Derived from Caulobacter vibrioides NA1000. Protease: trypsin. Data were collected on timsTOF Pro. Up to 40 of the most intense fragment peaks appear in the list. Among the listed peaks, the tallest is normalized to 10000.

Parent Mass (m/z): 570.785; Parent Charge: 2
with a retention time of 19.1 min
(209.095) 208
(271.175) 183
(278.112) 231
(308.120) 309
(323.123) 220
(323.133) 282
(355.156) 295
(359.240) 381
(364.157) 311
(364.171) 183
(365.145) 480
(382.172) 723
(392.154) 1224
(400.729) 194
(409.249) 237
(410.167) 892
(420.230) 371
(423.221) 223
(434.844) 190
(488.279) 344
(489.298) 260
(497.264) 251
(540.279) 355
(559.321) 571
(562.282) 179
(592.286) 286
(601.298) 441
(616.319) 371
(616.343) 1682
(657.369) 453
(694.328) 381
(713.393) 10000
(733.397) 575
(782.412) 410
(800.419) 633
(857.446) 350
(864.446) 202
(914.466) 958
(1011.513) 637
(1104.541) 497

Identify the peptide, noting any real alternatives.
EPGGSPGAEAIR
Confidence: high
Next best: none

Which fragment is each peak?
209.095 b2-H2O | 271.175 y2-NH3 | 323.133 b4-H2O | 359.240 y3 | 410.167 b5-H2O | 420.230 y9-H2O++ | 488.279 y4 | 497.264 y11-H2O++ | 559.321 y5 | 562.282 prec-NH3++ | 616.343 y6 | 713.393 y7 | 782.412 y8-H2O | 800.419 y8 | 857.446 y9 | 914.466 y10 | 1011.513 y11